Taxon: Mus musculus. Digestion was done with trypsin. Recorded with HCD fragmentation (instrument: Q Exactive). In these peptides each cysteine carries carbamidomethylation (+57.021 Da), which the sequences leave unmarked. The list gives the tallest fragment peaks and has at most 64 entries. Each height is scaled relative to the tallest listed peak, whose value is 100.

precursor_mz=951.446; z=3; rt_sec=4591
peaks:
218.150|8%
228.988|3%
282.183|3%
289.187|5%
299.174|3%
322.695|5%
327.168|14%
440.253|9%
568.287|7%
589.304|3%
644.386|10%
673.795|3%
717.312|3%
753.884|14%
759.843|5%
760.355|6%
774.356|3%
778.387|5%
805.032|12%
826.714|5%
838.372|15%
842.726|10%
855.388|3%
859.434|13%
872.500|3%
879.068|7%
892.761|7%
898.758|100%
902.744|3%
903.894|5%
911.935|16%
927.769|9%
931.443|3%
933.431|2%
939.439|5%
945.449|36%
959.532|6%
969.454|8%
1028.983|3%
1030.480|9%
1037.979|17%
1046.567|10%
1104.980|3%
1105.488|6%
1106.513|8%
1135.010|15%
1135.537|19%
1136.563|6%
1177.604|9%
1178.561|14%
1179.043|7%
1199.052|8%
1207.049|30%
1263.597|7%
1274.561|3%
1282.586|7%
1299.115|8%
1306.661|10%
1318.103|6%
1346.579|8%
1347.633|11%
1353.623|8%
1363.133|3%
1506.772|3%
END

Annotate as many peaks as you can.
218.150,y2
289.187,y3
644.386,y6
322.695,y6++
872.500,y8
959.532,y9
1046.567,y10
1177.604,y11
589.304,y11++
1306.661,y12
1506.772,y14
753.884,y14++
911.935,y18++
969.454,y19++
1037.979,y20++
1106.513,y21++
1135.010,y22++
1207.049,y24++
1263.597,y25++
1299.115,y26++
1347.633,y27++
898.758,y27+++
927.769,y28+++
327.168,b4
440.253,b5
778.387,b9
1030.480,b11
1346.579,b15
673.795,b15++
717.312,b16++
838.372,b18++
903.894,b19++
1104.980,b23++
1282.586,b26++
1318.103,b27++
1353.623,b28++
1028.983,y20-H2O++
299.174,a4
945.449,p-H2O+++
282.183,int(PAL)
1105.488,b23++ isotope

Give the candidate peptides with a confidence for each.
{"ASPALGSGHHDGSGDSLEMSSLDRAQAAK": "99%"}